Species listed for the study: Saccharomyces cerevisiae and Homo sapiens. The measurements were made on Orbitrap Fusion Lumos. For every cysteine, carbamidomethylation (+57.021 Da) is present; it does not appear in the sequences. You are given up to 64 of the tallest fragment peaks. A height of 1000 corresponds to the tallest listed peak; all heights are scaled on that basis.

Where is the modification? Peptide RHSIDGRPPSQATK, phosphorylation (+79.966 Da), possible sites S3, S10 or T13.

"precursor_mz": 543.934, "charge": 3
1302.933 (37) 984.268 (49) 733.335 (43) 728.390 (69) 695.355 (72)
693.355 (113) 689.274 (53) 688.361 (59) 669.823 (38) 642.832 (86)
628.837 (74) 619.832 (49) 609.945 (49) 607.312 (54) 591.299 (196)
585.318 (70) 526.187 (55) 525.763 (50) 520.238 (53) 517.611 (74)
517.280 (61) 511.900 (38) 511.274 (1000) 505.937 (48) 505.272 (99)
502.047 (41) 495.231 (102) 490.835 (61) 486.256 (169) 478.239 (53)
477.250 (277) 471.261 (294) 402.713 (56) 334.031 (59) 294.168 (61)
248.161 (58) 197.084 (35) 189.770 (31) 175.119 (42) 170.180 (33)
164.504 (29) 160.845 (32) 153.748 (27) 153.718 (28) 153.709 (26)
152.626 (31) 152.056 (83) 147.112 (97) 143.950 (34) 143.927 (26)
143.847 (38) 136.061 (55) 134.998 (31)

What is seen for y9 2+ at 471.261, y11 2+ at 585.318 and y7 at 728.390 fits S3 and does not fit S10. The evidence from y9 2+ at 471.261, y11 2+ at 585.318 and y7 at 728.390 fits S3 and not T13. The position is S3, as in RHS[+79.9663]IDGRPPSQATK.

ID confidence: 0.99
Annotation:
147.112  y1
248.161  y2
294.168  b2
402.713  b7-H3PO4 2+
471.261  y9 2+
511.274  precursor-H3PO4 3+
585.318  y11 2+
591.299  b5-H3PO4
607.312  b11-H3PO4 2+
619.832  y12-H3PO4 2+
642.832  b12-H3PO4 2+
688.361  y13-H3PO4 2+
689.274  b5
693.355  b13-H3PO4 2+
728.390  y7
733.335  b13-H2O 2+